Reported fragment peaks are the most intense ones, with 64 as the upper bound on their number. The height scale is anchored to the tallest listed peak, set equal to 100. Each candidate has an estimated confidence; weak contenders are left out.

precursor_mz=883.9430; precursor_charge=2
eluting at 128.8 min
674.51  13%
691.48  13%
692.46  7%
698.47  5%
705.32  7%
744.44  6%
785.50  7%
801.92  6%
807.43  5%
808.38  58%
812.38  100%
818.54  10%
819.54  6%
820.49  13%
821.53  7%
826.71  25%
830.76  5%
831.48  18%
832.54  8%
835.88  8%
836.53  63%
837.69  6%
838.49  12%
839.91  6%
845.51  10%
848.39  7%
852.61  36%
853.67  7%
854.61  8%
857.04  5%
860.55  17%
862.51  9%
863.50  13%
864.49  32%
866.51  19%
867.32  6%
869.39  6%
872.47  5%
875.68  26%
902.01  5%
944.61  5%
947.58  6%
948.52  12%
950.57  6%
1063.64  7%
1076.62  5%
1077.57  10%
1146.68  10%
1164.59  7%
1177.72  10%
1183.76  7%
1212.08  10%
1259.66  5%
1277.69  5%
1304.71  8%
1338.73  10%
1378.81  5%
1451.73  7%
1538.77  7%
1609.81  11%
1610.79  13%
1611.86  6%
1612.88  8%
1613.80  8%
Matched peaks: y7-NH3 (674.51), y7 (691.48), y8 (820.49), b8-NH3 (1146.68), y11 (1177.72), b5 (818.54), b4 (705.32), y7 isotope (692.46), y8 isotope (821.53), b6 (947.58), b5 isotope (819.54), b7 (1076.62), b9-NH3 (1259.66)
Proposed sequence: (tmt)-SLC(cam)N(deam)LEESITSAGR (confidence 50%)

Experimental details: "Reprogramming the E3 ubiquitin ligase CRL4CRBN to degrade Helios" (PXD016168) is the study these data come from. This sample is of Homo sapiens origin. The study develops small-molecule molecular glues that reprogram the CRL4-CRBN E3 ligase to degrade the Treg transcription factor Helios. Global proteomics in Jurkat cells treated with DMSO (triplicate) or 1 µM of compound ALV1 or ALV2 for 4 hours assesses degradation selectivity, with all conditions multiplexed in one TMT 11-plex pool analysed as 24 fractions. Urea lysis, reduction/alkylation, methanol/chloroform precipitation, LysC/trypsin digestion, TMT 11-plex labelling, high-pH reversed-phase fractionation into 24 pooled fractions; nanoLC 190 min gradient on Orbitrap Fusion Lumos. The sample: run type: fraction series; strain: Jurkat; material: cells; health: T-cell acute lymphoblastic leukemia cell line; time: 4 hours; tmt channels: vehicle (DMSO) x3, ALV1 1 µM, ALV2 1 µM; fraction: 18. Digestion enzyme: trypsin. Peptides were fragmented with CID and the spectra were recorded on Orbitrap Fusion Lumos. Expect fragment mass errors of up to 0.5 m/z.